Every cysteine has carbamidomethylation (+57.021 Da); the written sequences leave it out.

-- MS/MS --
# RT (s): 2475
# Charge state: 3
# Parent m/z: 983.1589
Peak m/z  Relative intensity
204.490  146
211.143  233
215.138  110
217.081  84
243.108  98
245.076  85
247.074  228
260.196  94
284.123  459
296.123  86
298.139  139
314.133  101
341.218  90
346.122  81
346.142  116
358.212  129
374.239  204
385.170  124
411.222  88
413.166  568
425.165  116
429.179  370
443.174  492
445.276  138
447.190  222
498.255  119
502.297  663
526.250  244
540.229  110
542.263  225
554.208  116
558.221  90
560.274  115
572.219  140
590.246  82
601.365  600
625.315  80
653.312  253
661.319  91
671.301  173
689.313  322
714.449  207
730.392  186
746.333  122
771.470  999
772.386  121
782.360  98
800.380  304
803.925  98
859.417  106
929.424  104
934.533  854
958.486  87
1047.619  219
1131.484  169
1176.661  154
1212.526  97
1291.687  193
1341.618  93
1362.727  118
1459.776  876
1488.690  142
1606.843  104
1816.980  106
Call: MDVTIEPSEEPLFPADELYGIVGANLK (99%)
PTMs: none | Monoisotopic mass: 2946.4572 Da | Error: -0.8 ppm | Explained intensity: 83% | Cleavages seen: 20 of 26 | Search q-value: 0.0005 | Protein's organism: Mus musculus | Order not shown by the fragments: M1-D2, P7-E10, P11-L12, L26-K27
Annotation: int. PL at 211.143; int. TI at 215.138; int. SE at 217.081; int. GAN at 243.108; int. DE at 245.076; b2 at 247.074; y2 at 260.196; int. PAD at 284.123; int. EPS-18 at 296.123; int. EPS at 314.133; int. IVGA at 341.218; int. SEE at 346.122; b3 at 346.142; int. PLF at 358.212; y3 at 374.239; int. PADE at 413.166; b4-18 at 429.179; int. EPSE at 443.174; y4 at 445.276; b4 at 447.190; y5 at 502.297; int. PADEL at 526.250; int. PSEEP at 540.229; b5-18 at 542.263; b5 at 560.274; y6 at 601.365; int. PSEEPL at 653.312; a6 at 661.319; b6-18 at 671.301; b6 at 689.313; y7 at 714.449; y14^2+ at 730.392; y8 at 771.470; y15^2+ at 803.925; y9 at 934.533; y10 at 1047.619; b10 at 1131.484; y11 at 1176.661; y12 at 1291.687; b12 at 1341.618; y13 at 1362.727; y14 at 1459.776; b13 at 1488.690; y15 at 1606.843; y17 at 1816.980

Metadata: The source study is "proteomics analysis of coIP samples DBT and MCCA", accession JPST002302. Organism: Mus musculus. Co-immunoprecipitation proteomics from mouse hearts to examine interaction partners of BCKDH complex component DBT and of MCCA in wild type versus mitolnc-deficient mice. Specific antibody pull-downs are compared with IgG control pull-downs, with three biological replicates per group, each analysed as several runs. Heart lysates in RIPA buffer immunoprecipitated with anti-DBT, anti-MCCA or IgG on protein G beads; tryptic peptides analysed label-free by nanoLC C18 on Q Exactive HF, positive ESI, data-dependent acquisition. Experimental condition: genotype: wild type; treatment: anti-MCCA antibody pull-down. The digestion used trypsin. Precursor fragmentation: HCD.